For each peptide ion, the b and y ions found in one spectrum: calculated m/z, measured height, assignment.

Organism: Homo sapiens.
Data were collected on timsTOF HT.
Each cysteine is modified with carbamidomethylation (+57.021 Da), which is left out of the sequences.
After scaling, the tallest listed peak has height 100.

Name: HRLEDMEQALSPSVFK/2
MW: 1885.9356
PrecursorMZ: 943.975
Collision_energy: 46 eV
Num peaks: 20
294.17 41 b2
294.18 92 y2
393.25 35 y3
407.25 18 b3
536.29 35 b4
577.33 100 y5
651.32 56 b5
664.37 72 y6
777.45 33 y7
782.36 22 b6
848.49 26 y8
911.40 30 b7
976.55 27 y9
1039.46 33 b8
1105.59 41 y10
1110.50 72 b9
1223.58 22 b10
1236.63 49 y11
1310.62 57 b11
1351.66 22 y12

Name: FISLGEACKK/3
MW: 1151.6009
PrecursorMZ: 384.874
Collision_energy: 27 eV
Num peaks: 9
346.67 83 y6²⁺
348.19 32 b3
435.24 35 y3
446.73 71 y8²⁺
506.28 59 y4
635.32 45 y5
692.34 100 y6
805.42 50 y7
892.46 23 y8

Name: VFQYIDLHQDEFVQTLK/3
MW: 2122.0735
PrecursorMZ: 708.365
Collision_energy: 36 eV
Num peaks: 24
247.14 45 b2
361.24 29 y3
375.20 22 b3
489.30 100 y4
508.76 38 b8²⁺
538.27 20 b4
554.29 31 y9²⁺
588.37 43 y5
622.82 97 y10²⁺
679.36 40 y11²⁺
735.44 66 y6
736.87 55 y12²⁺
793.41 47 y13²⁺
864.48 15 y7
874.95 59 y14²⁺
879.46 14 b7
938.98 37 y15²⁺
979.51 19 y8
1012.51 31 y16²⁺
1107.57 29 y9
1244.63 29 y10
1357.71 34 y11
1388.65 22 b11
1585.82 24 y13

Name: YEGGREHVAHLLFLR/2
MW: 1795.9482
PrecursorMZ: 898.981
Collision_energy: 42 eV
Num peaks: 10
435.27 47 y3
548.36 61 y4
563.26 58 b5
798.50 54 y6
829.36 33 b7
869.54 56 y7
968.60 39 y8
999.46 100 b9
1105.66 55 y9
1622.84 28 b14

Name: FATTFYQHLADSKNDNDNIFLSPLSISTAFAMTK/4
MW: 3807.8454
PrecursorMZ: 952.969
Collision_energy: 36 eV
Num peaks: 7
668.34 63 y6
731.34 80 b6
856.42 100 y8
969.51 65 y9
1056.54 72 y10
1098.50 72 b19²⁺
1266.68 85 y12